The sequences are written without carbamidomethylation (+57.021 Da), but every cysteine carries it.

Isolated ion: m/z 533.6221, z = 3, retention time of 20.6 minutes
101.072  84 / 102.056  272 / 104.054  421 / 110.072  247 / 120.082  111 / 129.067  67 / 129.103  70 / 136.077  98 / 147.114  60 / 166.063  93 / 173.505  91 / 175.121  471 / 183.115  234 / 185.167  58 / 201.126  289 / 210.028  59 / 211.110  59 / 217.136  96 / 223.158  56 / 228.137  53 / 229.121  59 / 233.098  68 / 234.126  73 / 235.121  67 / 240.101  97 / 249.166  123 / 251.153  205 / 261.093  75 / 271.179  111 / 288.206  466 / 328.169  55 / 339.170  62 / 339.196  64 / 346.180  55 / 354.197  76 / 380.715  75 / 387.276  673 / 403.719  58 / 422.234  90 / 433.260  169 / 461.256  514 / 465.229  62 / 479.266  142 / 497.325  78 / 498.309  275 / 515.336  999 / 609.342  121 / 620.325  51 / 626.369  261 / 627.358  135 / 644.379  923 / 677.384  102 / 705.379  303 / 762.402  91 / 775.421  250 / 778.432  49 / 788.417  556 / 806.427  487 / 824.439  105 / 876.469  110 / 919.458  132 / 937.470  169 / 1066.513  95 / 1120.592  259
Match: EVIHPFTMEQVIR (0.99)
Modified residues: none
Explained intensity: 76%
Organism: Saccharomyces cerevisiae
Order taken from the database: E1-V2, I3-H4, P5-F6
Peak assignments:
y1: 175.121
y2: 288.206
y3: 387.276
y4: 515.336
y5: 644.379
y6: 775.421
y7: 876.469
y9: 1120.592
b2: 229.121
b4: 479.266
b7: 824.439
y2-NH3: 271.179
y4-H2O: 497.325
y4-NH3: 498.309
y5-H2O: 626.369
y5-NH3: 627.358
y10-H2O^2: 620.325
b2-H2O: 211.110
b4-H2O: 461.256
b6-H2O: 705.379
b7-H2O: 806.427
b7-H2O^2: 403.719
b8-H2O: 937.470
b9-H2O: 1066.513
a1: 102.056
a2: 201.126
internal IH-CO: 223.158
internal QV: 228.137
internal TM: 233.098
internal HP: 235.121
internal IH: 251.153
internal ME: 261.093
internal PFT-H2O: 328.169
internal PFT: 346.180
immonium Q: 101.072
immonium M: 104.054
immonium H: 110.072
immonium F: 120.082

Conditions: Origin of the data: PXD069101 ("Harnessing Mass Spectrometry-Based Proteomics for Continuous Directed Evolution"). The sample material stems from Saccharomyces cerevisiae. Conditions of this sample: method: nano C18 LC, Orbitrap Fusion DDA, label-free. For digestion, trypsin was used. The fragmentation method was HCD.